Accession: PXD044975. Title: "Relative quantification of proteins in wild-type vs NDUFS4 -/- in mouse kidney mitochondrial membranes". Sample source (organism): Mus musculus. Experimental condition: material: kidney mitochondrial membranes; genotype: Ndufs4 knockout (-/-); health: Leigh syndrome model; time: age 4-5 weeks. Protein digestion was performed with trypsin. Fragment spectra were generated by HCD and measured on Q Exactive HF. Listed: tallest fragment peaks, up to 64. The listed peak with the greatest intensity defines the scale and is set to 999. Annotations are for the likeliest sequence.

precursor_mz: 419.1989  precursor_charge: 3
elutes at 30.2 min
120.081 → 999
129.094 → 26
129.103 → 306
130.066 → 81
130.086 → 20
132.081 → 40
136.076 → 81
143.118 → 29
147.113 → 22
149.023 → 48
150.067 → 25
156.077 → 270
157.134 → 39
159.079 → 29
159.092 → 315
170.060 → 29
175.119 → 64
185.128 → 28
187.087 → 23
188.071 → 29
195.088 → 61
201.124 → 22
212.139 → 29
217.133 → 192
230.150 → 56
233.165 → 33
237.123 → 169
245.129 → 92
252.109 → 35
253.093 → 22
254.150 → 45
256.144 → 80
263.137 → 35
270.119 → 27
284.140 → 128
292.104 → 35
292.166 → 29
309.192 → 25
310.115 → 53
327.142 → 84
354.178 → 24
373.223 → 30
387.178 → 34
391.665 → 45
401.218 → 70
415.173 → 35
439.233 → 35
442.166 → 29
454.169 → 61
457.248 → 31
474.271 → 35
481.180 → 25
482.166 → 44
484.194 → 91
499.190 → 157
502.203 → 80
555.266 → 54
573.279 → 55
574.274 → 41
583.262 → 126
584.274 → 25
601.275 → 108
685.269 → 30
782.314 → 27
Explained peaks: 156.077 y1, 270.119 y2, 327.142 y3, 442.166 y4, 499.190 y5, 685.269 y6, 782.314 y7, 391.665 y7²⁺, 230.150 b2, 474.271 b4, 252.109 y2-H2O, 253.093 y2-NH3, 310.115 y3-NH3, 481.180 y5-H2O, 482.166 y5-NH3, 212.139 b2-H2O, 309.192 b3-H2O, 457.248 b4-NH3, 217.133 int. PF-CO, 245.129 int. PF, 256.144 int. PW-CO, 284.140 int. PW, 373.223 int. KPF, 120.081 imm(F), 159.092 imm(W)
Candidate: TKPFPWGDGNH
Posterior probability: 99%
Next best: none close
Modified residues: none; Calculated monoisotopic mass: 1254.5782 Da; Share of listed intensity explained: 57%; Backbone bonds with an ion: 8 of 10; Protein: Cytochrome c oxidase subunit 6A1, mitochondrial (Cox6a1, P43024); Residues: 83-93; Taxon: Mus musculus; Precursor neutral mass: 1254.575 Da